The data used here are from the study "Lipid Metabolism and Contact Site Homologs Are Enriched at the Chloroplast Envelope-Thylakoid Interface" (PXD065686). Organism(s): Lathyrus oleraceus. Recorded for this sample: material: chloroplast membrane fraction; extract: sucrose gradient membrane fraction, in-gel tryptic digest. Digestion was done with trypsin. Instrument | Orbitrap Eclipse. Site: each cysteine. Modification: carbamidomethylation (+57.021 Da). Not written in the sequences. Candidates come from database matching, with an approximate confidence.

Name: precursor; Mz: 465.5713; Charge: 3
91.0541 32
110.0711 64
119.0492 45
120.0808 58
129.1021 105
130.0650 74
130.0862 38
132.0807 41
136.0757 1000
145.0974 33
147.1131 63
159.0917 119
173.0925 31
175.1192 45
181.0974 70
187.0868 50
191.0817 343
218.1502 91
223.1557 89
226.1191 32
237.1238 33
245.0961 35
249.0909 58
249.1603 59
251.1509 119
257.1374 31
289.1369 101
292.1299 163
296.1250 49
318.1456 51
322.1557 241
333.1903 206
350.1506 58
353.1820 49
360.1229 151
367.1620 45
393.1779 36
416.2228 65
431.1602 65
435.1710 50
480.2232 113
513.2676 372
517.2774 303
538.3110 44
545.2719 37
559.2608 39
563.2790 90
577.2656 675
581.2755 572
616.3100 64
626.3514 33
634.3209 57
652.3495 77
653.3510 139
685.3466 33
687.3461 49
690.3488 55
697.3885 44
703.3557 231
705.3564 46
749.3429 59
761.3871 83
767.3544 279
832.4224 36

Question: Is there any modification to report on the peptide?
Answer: Yes; oxidation on M10.

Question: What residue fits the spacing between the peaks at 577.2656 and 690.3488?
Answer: The observed gap, 113.0832, agrees with the residue mass of leucine or isoleucine (L/I), 113.0841.

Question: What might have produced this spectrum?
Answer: ATYQVAALPM[Oxidation]DAK
Conf.: high

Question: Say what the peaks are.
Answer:
147.1131 y1
218.1502 y2
577.2656 y5
289.1369 y5(2+)
690.3488 y6
761.3871 y7
832.4224 y8
173.0925 b2
563.2790 b5
634.3209 b6
705.3564 b7
129.1021 y1-H2O
130.0862 y1-NH3
513.2676 y5-CH4SO
559.2608 y5-H2O
257.1374 y5-CH4SO(2+)
626.3514 y6-CH4SO
697.3885 y7-CH4SO
318.1456 b3-H2O
545.2719 b5-H2O
616.3100 b6-H2O
687.3461 b7-H2O
145.0974 a2
360.1229 internal-PM[Oxidation]D
393.1779 internal-TYQ
431.1602 internal-PM[Oxidation]DA
136.0757 Y immonium

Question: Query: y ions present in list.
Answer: y1, y2, y5, y6, y7 and y8.

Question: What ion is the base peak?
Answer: The identity of the m/z 136.0757 peak is Y immonium: the immonium ion of tyrosine.

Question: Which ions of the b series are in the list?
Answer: b2, b5, b6 and b7.

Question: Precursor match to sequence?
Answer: The calculated m/z comes out at 465.5710, for an error of +0.7 ppm.